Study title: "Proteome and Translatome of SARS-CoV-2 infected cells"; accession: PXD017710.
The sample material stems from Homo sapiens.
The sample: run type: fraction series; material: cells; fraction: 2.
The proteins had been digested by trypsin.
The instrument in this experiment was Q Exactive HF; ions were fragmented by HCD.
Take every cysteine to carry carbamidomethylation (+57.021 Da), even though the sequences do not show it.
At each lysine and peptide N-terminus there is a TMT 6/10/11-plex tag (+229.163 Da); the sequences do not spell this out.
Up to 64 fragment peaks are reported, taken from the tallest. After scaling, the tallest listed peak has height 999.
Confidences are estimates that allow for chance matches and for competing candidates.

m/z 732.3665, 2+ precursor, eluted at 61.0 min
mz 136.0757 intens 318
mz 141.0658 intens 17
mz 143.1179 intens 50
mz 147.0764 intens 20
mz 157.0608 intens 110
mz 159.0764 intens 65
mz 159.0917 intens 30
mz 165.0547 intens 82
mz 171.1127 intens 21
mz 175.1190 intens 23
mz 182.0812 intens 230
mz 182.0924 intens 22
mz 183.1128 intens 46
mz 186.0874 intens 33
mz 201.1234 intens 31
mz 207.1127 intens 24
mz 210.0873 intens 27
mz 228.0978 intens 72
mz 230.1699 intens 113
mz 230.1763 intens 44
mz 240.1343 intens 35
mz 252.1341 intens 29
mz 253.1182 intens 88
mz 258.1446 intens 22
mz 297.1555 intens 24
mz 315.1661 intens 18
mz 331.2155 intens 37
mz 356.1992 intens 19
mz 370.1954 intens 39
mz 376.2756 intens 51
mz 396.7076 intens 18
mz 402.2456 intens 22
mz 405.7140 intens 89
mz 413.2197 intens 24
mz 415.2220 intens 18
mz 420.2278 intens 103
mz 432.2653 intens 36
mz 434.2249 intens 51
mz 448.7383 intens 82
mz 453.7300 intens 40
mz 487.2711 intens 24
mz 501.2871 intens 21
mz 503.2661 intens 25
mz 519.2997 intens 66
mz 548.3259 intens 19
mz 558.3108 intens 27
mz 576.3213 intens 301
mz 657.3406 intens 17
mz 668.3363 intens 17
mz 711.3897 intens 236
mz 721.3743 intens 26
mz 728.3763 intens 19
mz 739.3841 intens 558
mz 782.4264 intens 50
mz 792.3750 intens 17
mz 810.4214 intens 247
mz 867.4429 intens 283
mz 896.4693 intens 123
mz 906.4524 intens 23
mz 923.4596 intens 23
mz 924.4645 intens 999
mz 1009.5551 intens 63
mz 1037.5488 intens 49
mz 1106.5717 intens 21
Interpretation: TTSGYAGGLSSAY
Probability correct: 99%
Alternative assignments: none found
Mods: only the fixed ones | Theoretical neutral mass: 1462.7143 Da | Intensity explained: 78% | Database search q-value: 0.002 | Source protein: Keratin, type II cytoskeletal 8 (KRT8, P05787) | Order not shown by the fragments: none
Peaks accounted for: immonium Y 136.0757; int(SA-H2O) 141.0658; int(GL-CO) 143.1179; int(SA) 159.0764; int(GL) 171.1127; y1 182.0812; int(LS-H2O) 183.1128; int(AGG) 186.0874; int(LS) 201.1234; whole tag 230.1699; int(GLS-H2O) 240.1343; y2 253.1182; int(GLS) 258.1446; int(GGLS) 315.1661; b1 331.2155; b2 432.2653; b3-H2O 501.2871; b3 519.2997; a4 548.3259; b4-H2O 558.3108; b4 576.3213; a5 711.3897; b5-H2O 721.3743; b5 739.3841; a6 782.4264; b6 810.4214; b7 867.4429; a8 896.4693; b8-H2O 906.4524; b8 924.4645; a9 1009.5551; b9 1037.5488; b10-H2O 1106.5717